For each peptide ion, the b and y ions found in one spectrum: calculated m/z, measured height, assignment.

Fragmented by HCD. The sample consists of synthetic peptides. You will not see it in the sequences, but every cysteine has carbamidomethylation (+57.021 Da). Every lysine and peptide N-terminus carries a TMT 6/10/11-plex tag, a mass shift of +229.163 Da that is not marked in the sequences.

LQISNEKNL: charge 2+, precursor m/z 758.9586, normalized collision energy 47
343.254|999 b1,
471.313|929 b2,
584.397|160 b3,
603.403|120 y3,
671.429|100 b4,
732.445|40 y4,
785.472|80 b5,
846.488|30 y5,
914.514|70 b6,
933.520|60 y6,
1046.604|20 y7,
1174.663|10 y8

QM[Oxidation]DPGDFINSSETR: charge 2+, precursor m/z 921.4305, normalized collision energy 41
175.119|180 y1,
276.167|300 y2,
358.229|310 b1,
405.209|20 y3,
492.241|20 y4,
579.273|60 y5,
620.291|80 b3,
693.316|60 y6,
806.400|50 y7,
953.469|430 y8,
1036.461|30 b7,
1068.496|50 y9,
1125.517|10 y10,
1222.570|999 y11

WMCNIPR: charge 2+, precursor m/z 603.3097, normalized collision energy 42
175.119|637 y1,
272.172|999 y2,
385.256|175 y3,
416.250|674 b1,
499.299|150 y4,
547.290|699 b2,
659.329|150 y5,
707.321|587 b3,
790.370|300 y6,
821.364|924 b4,
934.448|87 b5

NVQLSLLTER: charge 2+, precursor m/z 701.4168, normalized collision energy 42
175.119|999 y1,
304.162|60 y2,
344.213|829 b1,
405.209|80 y3,
443.282|450 b2,
518.293|110 y4,
571.340|539 b3,
631.377|80 y5,
684.424|220 b4,
718.409|80 y6,
771.456|340 b5,
831.493|130 y7,
884.540|60 b6,
959.552|80 y8

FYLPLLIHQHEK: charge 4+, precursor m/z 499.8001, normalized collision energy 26
303.170|10 y5^3+,
321.692|20 y3^2+,
340.864|20 y6^3+,
376.276|50 y1,
377.239|50 b1,
378.559|40 y7^3+,
385.722|20 y4^2+,
448.605|679 y9^3+,
454.251|230 y5^2+,
486.299|10 y10^3+,
505.318|50 y2,
510.793|330 y6^2+,
540.302|689 b2,
567.335|669 y7^2+,
623.877|370 y8^2+,
642.377|80 y3,
653.386|709 b3,
672.404|999 y9^2+,
770.436|50 y4,
863.523|110 b5,
907.495|30 y5,
976.607|20 b6

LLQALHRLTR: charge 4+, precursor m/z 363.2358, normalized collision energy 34
175.119|140 y1,
228.142|30 y5^3+,
265.836|20 y6^3+,
273.180|40 y4^2+,
276.167|30 y2,
341.709|390 y5^2+,
343.254|999 b1,
389.251|90 y3,
398.251|320 y6^2+,
433.770|659 y7^2+,
456.338|350 b2,
497.799|150 y8^2+,
584.397|70 b3,
638.409|10 b9^2+,
655.434|20 b4

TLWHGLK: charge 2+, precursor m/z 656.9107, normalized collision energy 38
331.218|659 b1,
342.224|110 y4^2+,
376.276|529 y1,
435.263|40 y5^2+,
444.302|769 b2,
489.360|160 y2,
491.805|50 y6^2+,
546.381|999 y3,
630.381|470 b3,
683.440|679 y4,
767.440|250 b4,
824.462|140 b5,
869.519|310 y5,
937.546|110 b6,
982.604|120 y6